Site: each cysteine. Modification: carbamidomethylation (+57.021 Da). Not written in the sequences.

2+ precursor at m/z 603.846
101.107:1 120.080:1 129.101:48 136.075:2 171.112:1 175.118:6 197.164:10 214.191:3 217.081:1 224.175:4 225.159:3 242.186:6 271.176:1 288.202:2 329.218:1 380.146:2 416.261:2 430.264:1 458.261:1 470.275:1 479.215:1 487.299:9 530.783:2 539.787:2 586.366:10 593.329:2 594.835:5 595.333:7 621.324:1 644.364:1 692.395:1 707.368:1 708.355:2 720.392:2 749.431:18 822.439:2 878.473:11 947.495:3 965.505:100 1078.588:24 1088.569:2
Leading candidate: KISEYVAQLR
Reliability: almost certain
Modified residues: none
Formula: C54H91N15O16
Explained intensity: 77%
Bonds covered: 9 of 9
Measured neutral mass: 1205.677 Da
Peak identities:
175.118  y1
288.202  y2
416.261  y3
487.299  y4
586.366  y5
749.431  y6
878.473  y7
965.505  y8
1078.588  y9
242.186  b2
329.218  b3
458.261  b4
621.324  b5
720.392  b6
271.176  y2-NH3
470.275  y4-NH3
947.495  y8-H2O
224.175  b2-H2O
225.159  b2-NH3
101.107  a1
214.191  a2
430.264  a4
593.329  a5
692.395  a6
594.835  p-H2O++
595.333  p-NH3++
171.112  internal-VA
217.081  internal-SE
380.146  internal-SEY
479.215  internal-SEYV
136.075  imm(Y)

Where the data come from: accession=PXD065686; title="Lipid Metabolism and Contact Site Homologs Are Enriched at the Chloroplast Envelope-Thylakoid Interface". Organism of origin: Lathyrus oleraceus. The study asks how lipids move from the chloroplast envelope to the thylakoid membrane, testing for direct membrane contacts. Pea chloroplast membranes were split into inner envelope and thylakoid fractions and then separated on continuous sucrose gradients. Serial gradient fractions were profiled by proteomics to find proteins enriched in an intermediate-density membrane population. Sample conditions: material: chloroplast membrane fraction; extract: sucrose gradient membrane fraction, in-gel tryptic digest. The peptides result from digestion with trypsin. MS used: Orbitrap Eclipse.